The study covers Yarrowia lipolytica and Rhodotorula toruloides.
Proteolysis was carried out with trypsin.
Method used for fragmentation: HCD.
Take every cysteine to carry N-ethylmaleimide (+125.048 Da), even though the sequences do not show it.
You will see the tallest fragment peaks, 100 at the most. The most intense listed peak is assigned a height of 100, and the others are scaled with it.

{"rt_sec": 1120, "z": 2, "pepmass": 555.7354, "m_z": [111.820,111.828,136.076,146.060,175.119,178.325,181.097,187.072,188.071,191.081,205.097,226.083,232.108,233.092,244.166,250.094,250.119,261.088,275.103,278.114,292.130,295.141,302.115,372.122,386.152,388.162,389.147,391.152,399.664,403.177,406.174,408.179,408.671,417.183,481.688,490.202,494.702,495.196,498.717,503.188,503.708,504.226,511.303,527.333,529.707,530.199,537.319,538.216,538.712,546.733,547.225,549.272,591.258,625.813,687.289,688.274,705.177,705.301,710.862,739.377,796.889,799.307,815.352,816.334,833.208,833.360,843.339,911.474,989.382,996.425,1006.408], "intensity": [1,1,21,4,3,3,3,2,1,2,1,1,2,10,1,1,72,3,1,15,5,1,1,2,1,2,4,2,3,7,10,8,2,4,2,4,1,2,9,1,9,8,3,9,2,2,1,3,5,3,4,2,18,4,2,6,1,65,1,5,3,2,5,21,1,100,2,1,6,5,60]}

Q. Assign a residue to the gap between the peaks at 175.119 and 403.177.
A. The interval measures 228.058 and matches cysteine (C) with N-ethylmaleimide, residue mass 228.057.

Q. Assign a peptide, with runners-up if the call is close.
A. NYQNSTCR
Conf.: near certain

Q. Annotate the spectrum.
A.
m/z 136.076: immonium Y
m/z 175.119: y1
m/z 250.119: a2
m/z 261.088: b2-NH3
m/z 278.114: b2
m/z 292.130: int. YQ
m/z 386.152: y2-NH3
m/z 388.162: b3-H2O
m/z 389.147: b3-NH3
m/z 403.177: y2
m/z 406.174: b3
m/z 408.179: y6-H2O++
m/z 408.671: y6-NH3++
m/z 417.183: y6++
m/z 490.202: y7-NH3++
m/z 498.717: y7++
m/z 503.188: b4-NH3
m/z 504.226: y3
m/z 546.733: precursor-H2O++
m/z 547.225: precursor-NH3++
m/z 591.258: y4
m/z 687.289: y5-H2O
m/z 688.274: y5-NH3
m/z 705.301: y5
m/z 815.352: y6-H2O
m/z 816.334: y6-NH3
m/z 833.360: y6
m/z 996.425: y7

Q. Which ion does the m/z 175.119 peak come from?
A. Ion y1 is the peak at m/z 175.119: the last residue (R), charge 1+.

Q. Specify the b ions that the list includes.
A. b2 and b3.

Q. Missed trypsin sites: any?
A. No missed sites.